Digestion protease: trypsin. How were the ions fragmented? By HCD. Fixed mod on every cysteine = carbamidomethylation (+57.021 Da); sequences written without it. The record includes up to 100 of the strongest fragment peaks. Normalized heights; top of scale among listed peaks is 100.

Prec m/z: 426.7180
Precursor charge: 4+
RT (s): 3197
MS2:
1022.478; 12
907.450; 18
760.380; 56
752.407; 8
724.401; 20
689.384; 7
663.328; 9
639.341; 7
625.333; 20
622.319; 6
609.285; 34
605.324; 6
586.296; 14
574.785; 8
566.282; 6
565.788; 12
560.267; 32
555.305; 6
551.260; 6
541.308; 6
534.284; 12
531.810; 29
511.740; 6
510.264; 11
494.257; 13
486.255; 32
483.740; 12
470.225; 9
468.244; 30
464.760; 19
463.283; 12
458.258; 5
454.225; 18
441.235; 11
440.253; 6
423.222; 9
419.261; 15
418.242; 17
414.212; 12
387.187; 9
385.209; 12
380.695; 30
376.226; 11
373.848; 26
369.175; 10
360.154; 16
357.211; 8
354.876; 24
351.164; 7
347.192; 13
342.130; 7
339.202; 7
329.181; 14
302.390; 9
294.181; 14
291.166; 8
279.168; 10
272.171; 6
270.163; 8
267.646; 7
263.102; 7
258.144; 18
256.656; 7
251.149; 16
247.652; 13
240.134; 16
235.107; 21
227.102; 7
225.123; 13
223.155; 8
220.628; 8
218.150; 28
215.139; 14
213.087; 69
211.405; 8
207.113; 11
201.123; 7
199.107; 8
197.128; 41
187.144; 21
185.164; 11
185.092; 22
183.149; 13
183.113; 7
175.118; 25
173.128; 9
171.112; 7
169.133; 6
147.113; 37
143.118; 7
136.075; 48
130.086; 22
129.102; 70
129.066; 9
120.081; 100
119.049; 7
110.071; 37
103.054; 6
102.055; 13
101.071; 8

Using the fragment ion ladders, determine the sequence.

The precursor's neutral mass is 1702.843 Da, given m/z 426.7180 and charge 4+.

The y-ion series, read from the C-terminus, with a start of 19.018 (water plus a proton):
y1 147.113: +128.095 = K
y3 291.166: +144.053 = possibly G + S (order not shown)
y4 419.261: +128.095 = K
y5 534.284: +115.023 = D
y6 663.328: +129.044 = E
y7 760.380: +97.052 = P
y8 907.450: +147.070 = F
y9 1022.478: +115.028 = D
What is left from the last y ion to MH+: 681.37 = a gap, left open

From the N-terminus, the b series, with one proton (1.007) as its origin:
b2 258.144: +257.137 = possibly E + K, or R + T (order not shown)
b3 387.187: +129.043 = E
b4 486.255: +99.068 = V

From b 486.255, y 1022.478 and the neutral mass: 196.12 = possibly P + V (order not shown)

Reading, N- to C-terminus: <gap 257.137>EV<gap 196.12>DFPEDK<gap 144.053>K (unresolved stretches are given as masses).

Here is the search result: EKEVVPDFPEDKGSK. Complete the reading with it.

EK weighs 257.138, for the gap of 257.137.
VP weighs 196.121, for the gap of 196.12.
GS weighs 144.053, for the gap of 144.053.
Calculated mass 1702.841 Da; observed 1702.843 Da.

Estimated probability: 99%
Assignments: a1 102.055, imm F 120.081, y1-H2O 129.102, y1-NH3 130.086, y1 147.113, b3-H2O^2 185.092, b2-H2O 240.134, b2 258.144, y5^2 267.646, y3 291.166, int. KEV-H2O 339.202, int. PED 342.130, int. KEV 357.211, int. PDF 360.154, b3-H2O 369.175, y10^3 373.848, y7^2 380.695, b3 387.187, y4 419.261, y8^2 454.225, a4 458.258, b4-H2O 468.244, int. PEDK 470.225, b4 486.255, y9^2 511.740, y5 534.284, y10-H2O^2 551.260, y10^2 560.267, y6 663.328, y7 760.380, y8 907.450, y9 1022.478